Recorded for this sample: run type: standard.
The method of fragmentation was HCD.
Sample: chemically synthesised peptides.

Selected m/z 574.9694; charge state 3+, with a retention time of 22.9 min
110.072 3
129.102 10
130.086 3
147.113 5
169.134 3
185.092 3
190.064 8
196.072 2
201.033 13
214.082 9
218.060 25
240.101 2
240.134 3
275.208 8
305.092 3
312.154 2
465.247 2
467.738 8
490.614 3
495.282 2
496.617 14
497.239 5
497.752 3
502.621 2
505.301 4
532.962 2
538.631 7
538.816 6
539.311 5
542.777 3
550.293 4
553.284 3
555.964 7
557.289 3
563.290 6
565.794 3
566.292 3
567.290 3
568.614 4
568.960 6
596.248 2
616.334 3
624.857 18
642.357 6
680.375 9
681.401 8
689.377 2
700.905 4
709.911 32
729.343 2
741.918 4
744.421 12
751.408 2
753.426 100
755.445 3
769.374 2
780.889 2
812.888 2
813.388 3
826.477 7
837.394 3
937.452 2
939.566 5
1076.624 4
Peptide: GC[Carbamidomethyl]SGLTAHLAIHTEKK [0.99]
Theoretical neutral mass: 1721.8883 Da; Mass error: -1.1 ppm; Bonds covered: 13 of 15; Observed mass: 1721.886 Da; Residues whose order the peaks leave open: T6-A7, T13-E14
Assigned peaks:
110.072 3 imm(H)
129.102 10 y1-H2O
130.086 3 y1-NH3
147.113 5 y1
169.134 3 ?
185.092 3 ?
190.064 8 a2
196.072 2 ?
201.033 13 ?
214.082 9 ?
218.060 25 b2
240.101 2 ?
240.134 3 ?
275.208 8 y2
305.092 3 b3
312.154 2 ?
465.247 2 ?
467.738 8 ?
490.614 3 ?
495.282 2 ?
496.617 14 ?
497.239 5 ?
497.752 3 ?
502.621 2 y14³⁺
505.301 4 y4
532.962 2 ?
538.631 7 ?
538.816 6 y9²⁺
539.311 5 ?
542.777 3 ?
550.293 4 ?
553.284 3 ?
555.964 7 y15³⁺
557.289 3 ?
563.290 6 ?
565.794 3 ?
566.292 3 ?
567.290 3 ?
568.614 4 ?
568.960 6 ?
596.248 2 ?
616.334 3 ?
624.857 18 y11²⁺
642.357 6 y5
680.375 9 ?
681.401 8 y12²⁺
689.377 2 ?
700.905 4 y13-H2O²⁺
709.911 32 y13²⁺
729.343 2 ?
741.918 4 ?
744.421 12 y14-H2O²⁺
751.408 2 ?
753.426 100 y14²⁺
755.445 3 y6
769.374 2 ?
780.889 2 ?
812.888 2 ?
813.388 3 ?
826.477 7 y7
837.394 3 ?
937.452 2 ?
939.566 5 y8
1076.624 4 y9